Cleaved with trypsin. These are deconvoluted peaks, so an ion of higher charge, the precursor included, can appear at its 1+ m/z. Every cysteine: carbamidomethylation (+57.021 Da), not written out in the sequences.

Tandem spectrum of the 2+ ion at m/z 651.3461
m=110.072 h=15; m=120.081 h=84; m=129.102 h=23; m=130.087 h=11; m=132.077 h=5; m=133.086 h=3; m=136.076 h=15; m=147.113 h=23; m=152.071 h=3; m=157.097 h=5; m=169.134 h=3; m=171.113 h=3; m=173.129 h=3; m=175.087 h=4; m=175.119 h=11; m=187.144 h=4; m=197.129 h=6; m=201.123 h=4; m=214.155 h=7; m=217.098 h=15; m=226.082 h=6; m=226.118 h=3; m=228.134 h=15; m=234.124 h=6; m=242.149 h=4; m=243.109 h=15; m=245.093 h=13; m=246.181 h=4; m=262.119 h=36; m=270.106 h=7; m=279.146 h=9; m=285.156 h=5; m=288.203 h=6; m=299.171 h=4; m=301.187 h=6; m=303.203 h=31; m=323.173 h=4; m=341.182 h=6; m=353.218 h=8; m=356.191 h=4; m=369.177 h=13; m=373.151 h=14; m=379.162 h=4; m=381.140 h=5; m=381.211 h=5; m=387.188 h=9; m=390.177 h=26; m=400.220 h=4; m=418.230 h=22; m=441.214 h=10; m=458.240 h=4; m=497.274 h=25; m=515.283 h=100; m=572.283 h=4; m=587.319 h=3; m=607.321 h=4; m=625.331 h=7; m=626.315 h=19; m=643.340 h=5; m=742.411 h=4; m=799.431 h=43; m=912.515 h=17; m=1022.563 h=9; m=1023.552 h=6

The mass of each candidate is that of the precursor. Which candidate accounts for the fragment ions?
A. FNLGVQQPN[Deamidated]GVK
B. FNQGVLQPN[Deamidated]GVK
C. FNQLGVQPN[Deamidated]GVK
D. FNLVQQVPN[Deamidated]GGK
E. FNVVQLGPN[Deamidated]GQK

C; FNQLGVQPN[Deamidated]GVK. Per candidate, the matched b and y ions number 7 for A, 9 for B, 12 for C, 2 for D and 2 for E.

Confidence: 99%
Fragment assignments: y5 at 515.283 | F immonium at 120.081 | y8 at 799.431 | b2 at 262.119 | y3 at 303.203 | b3 at 390.177 | y1-H2O at 129.102 | y1 at 147.113 | y4 at 418.230 | y6-NH3 at 626.315 | y9 at 912.515 | int NQ at 243.109 | int VQ at 228.134 | b3-NH3 at 373.151 | b2-NH3 at 245.093 | int PN[Deamidated]GV at 369.177 | y1-NH3 at 130.087 | int QL-CO at 214.155 | a2 at 234.124 | y10-NH3 at 1023.552 | int GVQ at 285.156 | y6 at 643.340 | int GV at 157.097 | int QL at 242.149 | y7 at 742.411 | int QLG at 299.171 | y2 at 246.181 | y8++ at 400.220 | int NQL at 356.191 | int LG at 171.113 | int QP at 226.118